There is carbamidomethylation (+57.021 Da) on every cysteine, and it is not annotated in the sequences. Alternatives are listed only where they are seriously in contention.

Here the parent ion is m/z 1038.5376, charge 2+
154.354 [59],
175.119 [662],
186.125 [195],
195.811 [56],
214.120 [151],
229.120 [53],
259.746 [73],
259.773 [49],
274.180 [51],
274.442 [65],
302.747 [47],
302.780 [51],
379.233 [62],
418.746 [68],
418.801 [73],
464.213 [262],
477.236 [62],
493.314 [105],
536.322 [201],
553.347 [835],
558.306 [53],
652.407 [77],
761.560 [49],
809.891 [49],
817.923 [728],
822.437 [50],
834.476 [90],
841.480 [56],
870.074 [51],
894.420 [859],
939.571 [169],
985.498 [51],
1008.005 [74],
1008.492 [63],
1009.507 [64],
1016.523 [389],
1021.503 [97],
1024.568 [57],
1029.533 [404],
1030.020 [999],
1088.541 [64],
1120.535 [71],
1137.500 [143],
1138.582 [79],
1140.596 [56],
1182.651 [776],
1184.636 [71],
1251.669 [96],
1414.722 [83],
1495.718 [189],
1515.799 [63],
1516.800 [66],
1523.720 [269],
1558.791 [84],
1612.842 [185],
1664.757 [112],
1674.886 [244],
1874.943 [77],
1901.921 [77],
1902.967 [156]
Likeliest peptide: NVIDTTLDNEVSTVPPAIR with a sodium ion in place of a proton (+21.982 Da); the site is not settled - 0.40
Observed mass: 2075.061 Da
Assigned peaks:
  175.119 y1
  186.125 a2
  214.120 b2
  229.120 int(LD)
  379.233 int(PPAI)
  464.213 b4
  536.322 y5-17
  553.347 y5
  652.407 y6
  894.420 b8
  939.571 y9
  1029.533 precursor-18^2
  1030.020 precursor-17^2
  1137.500 b10
  1182.651 y11
  1495.718 a14
  1523.720 b14
  1612.842 y15
  1901.921 b18

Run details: The sample originates from Drosophila melanogaster. The peptides result from digestion with trypsin. Fragmentation: HCD; instrument: Q Exactive HF.